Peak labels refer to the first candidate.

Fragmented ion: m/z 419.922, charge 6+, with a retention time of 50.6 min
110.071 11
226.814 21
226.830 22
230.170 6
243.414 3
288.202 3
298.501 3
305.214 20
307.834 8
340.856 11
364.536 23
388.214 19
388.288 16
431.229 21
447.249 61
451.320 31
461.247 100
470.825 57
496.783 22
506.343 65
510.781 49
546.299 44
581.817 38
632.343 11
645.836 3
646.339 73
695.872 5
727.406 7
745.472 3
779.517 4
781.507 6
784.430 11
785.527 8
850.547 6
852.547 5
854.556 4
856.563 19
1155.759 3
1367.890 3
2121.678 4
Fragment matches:
451.32	y1 +K[TMTpro]
470.83	y3^2 +GK[TMTpro]
506.34	y4^2 +A
727.41	b4
784.43	b5 +G
461.25	b6^2 +H
307.83	b6^3
510.78	b7^2 +V
340.86	b7^3
546.30	b8^2 +A
364.54	b8^3
581.82	b9^2 +A
388.21	b9^3
646.34	b10^2 +E
431.23	b10^3
695.87	b11^2 +V
110.07	Imm-H
305.21	cleaved tag
Putative peptide: [TMTpro]-GVHEGHVAAEVIAGK[TMTpro]K[TMTpro] (99%)
PTMs: a TMTpro tag on the N-terminus, a TMTpro tag on K15 and a TMTpro tag on K16
Elemental formula: C94[13C]21H191N25[15N]6O30
Precursor neutral mass: 2513.488 Da
Order not fixed by the main ion series: G1-E4, G14-K15

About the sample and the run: Protease for the digest: trypsin. Measured on Orbitrap Fusion Lumos.